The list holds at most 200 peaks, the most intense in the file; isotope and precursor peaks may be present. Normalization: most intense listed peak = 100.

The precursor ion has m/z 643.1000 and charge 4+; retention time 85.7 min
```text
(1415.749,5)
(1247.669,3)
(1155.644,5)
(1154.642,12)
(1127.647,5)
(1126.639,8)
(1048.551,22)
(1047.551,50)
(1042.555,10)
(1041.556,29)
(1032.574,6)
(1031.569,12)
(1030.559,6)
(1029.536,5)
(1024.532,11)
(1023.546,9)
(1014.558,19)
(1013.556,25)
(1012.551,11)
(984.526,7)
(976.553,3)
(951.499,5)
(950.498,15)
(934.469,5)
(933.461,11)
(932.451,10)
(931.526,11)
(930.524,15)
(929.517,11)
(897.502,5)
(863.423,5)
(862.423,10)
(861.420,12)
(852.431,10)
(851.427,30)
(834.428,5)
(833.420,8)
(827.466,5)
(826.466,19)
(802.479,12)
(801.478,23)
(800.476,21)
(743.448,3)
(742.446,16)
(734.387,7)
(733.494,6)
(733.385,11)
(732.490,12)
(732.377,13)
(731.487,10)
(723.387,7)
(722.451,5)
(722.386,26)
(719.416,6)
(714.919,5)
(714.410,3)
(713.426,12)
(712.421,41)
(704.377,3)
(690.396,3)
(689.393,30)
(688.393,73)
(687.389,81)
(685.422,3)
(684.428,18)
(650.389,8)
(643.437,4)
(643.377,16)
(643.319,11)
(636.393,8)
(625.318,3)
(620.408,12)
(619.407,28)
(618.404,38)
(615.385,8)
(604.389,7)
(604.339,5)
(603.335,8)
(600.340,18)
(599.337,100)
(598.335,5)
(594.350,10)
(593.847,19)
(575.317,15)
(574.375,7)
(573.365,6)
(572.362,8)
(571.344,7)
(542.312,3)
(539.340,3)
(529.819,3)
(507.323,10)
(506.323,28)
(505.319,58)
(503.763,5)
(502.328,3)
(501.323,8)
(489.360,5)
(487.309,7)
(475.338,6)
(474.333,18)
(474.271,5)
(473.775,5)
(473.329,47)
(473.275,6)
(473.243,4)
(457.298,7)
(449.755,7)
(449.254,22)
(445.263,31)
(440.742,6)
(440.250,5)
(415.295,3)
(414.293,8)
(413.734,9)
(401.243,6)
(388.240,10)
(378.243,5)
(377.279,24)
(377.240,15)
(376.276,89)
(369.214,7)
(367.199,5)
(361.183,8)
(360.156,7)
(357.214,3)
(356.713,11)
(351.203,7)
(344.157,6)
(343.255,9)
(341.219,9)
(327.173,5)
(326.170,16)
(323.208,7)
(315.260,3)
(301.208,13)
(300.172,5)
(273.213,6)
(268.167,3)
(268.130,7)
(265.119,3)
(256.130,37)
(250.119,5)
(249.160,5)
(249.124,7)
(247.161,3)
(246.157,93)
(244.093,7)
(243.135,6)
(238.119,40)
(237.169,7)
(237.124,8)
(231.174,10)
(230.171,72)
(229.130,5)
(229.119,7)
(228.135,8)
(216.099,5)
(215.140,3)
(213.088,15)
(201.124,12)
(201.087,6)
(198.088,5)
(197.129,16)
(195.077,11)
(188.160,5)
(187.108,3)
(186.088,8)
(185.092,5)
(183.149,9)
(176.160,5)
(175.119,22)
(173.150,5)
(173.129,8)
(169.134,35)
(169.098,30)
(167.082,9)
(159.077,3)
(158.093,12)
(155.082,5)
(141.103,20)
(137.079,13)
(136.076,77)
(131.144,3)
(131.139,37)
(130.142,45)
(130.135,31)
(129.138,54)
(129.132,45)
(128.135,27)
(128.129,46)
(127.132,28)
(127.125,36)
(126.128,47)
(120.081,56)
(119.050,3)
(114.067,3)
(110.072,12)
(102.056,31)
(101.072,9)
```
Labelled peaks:
175.12: y1 +R
246.16: y2 +A
361.18: y3 +D
474.27: y4 +I
575.32: y5 +T
722.39: y6 +F
851.43: y7 +E
950.50: y8 +V
1047.55: y9 +P
1247.67: y11 +SL
1415.75: y13 +PA
301.21: b1 +[+229.1629]-A
388.24: b2 +S
445.26: b3 +G
542.31: b4 +P
599.34: b5 +G
712.42: b6 +L
826.47: b7 +N
897.50: b8 +A
984.53: b9 +S
1041.56: b10 +G
1154.64: b11 +I
158.09: y1-NH3
229.13: y2-NH3
344.16: y3-NH3
704.38: y6-H2O
833.42: y7-H2O
1029.54: y9-H2O
1023.55: b10-H2O
1024.53: b10-NH3
273.21: a1
571.34: a5
684.43: a6
1013.56: a10
1126.64: a11
198.09: int. ASG-H2O
216.10: int. ASG
238.12: int. PAS-H2O
256.13: int. PAS
268.17: int. PGL
326.17: int. PVE
369.21: int. IPAS
473.24: int. PVEF
102.06: imm E
120.08: imm F
230.17: intact tag
126.13: reporter
127.13: reporter
127.13: reporter
128.13: reporter
128.14: reporter
129.13: reporter
129.14: reporter
130.14: reporter
130.14: reporter
131.14: reporter
131.14: reporter
231.17: intact tag 13C
247.16: y2 13C
327.17: int. PVE 13C
600.34: b5 13C
713.43: b6 13C
723.39: y6 13C
827.47: b7 13C
834.43: y7-H2O 13C
852.43: y7 13C
951.50: y8 13C
1014.56: a10 13C
1042.56: b10 13C
1048.55: y9 13C
1127.65: a11 13C
1155.64: b11 13C
ID: [+229.1629]-ASGPGLNASGIPASLPVEFTIDAR, 90%
Modifications: a TMT 6/10/11-plex tag on the N-terminus
Chemical formula: C111[13C]4H186N29[15N]O36
Theoretical neutral mass: 2568.3751 Da
Precursor error: -1.6 ppm
Matched intensity: 49%
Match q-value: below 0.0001
Order taken from the database: P12-A13, S14-L15
Probable co-eluting peptide: [+229.1629]-LASADIETYLLEK[+229.1629] (3+), giving y1 376.28, b2 414.29, b3 501.32, y2 505.32, b4 572.36, y3 618.40, b5 687.39, y4 731.49, b6 800.48, b7 929.52, b8 1030.56

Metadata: The origin of the sample is Mus musculus. The sample: material: skeletal muscle. Proteolysis: trypsin. Mass spectrometer: Q Exactive HF.